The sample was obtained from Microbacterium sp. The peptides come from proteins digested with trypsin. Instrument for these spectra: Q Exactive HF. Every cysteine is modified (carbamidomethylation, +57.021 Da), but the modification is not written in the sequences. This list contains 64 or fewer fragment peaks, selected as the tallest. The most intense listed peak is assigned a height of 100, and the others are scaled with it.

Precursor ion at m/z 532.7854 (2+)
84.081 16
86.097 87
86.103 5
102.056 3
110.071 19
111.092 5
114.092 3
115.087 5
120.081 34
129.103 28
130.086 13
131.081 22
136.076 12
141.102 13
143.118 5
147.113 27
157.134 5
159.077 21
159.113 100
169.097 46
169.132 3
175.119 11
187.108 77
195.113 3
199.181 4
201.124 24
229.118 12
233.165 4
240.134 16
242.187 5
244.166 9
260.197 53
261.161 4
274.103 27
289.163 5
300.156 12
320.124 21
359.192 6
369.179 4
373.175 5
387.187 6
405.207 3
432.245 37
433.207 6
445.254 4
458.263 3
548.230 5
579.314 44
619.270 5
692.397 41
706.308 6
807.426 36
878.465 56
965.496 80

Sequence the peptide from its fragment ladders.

The precursor has m/z 532.7854 and charge 2+, which gives a neutral mass of 1063.556 Da.

y ions in order from the C-terminus, measured from water plus a proton (19.018):
y1 147.113: +128.095 = K
y2 260.197: +113.084 = L/I
y4 432.245: +172.048 = a mass that would fit D + G
y5 579.314: +147.069 = F
y6 692.397: +113.083 = L/I
y7 807.426: +115.029 = D
y8 878.465: +71.039 = A
y9 965.496: +87.031 = S
Spacing between the final y ion and MH+: 99.07 = V

b ions read from the N-terminal end; the starting point is a proton (1.007):
b2 187.108: +186.101 = a mass that would fit S + V
b 373.175: +186.067 = a mass that would fit W, or A + D, or E + G

These steps get as far as VSADLF[172.048 Da]LK, leaving the gaps open. L is written for L/I.

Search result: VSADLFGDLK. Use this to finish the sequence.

172.048 = GD (calculated 172.048)
The whole peptide comes to 1063.555 Da, against 1063.556 measured.

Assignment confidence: 0.99
Peak annotations:
84.081  imm(K-NH3)
86.097  imm(L/I)
120.081  imm(F)
129.103  y1-H2O
130.086  y1-NH3
131.081  int(SA-CO)
147.113  y1
159.077  int(SA)
159.113  a2
169.097  b2-H2O
187.108  b2
201.124  int(DL-CO)
229.118  int(DL)
233.165  int(LF-CO)
240.134  b3-H2O
242.187  y2-H2O
260.197  y2
261.161  int(LF)
274.103  int(SAD)
300.156  int(ADL)
320.124  int(FGD)
373.175  b4
387.187  int(SADL)
432.245  y4
433.207  int(DLFG)
579.314  y5
692.397  y6
807.426  y7
878.465  y8
965.496  y9